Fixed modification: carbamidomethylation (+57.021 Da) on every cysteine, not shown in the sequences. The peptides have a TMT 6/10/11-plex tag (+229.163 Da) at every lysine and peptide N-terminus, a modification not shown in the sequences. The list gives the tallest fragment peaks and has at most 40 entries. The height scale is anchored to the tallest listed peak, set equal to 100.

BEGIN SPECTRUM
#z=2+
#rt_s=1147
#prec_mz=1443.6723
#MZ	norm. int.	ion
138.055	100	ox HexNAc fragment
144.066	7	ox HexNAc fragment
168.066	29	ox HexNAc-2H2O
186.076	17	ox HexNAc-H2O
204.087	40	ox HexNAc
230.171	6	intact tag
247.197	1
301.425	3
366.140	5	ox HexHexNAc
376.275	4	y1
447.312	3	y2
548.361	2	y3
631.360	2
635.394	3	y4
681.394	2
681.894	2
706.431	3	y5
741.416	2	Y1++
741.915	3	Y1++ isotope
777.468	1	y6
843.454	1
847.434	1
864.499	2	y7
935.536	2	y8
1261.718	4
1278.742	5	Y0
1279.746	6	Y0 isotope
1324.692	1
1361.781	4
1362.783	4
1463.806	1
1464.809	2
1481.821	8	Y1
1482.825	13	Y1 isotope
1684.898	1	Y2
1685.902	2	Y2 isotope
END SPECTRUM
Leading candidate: NASAASTAK, glycosylated (about 1607 Da of glycan, composition uncertain), taking the precursor as the M+1 isotope peak
Chance of being right: 90%
Other contenders: none
Measured neutral mass: 2885.330 Da

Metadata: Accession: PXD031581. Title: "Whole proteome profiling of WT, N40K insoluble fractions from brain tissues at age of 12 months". Sampled organism(s): Mus musculus. Sample details: run type: fraction series; material: hippocampus; time: 12 months of age; extract: RIPA-insoluble fraction (8 M urea, 2% SDS); tmt mix: wild type and N40K transgenic; fraction: 34. Enzymatic digestion was performed using trypsin. The fragmentation method was HCD, and the measurements were made on Q Exactive HF.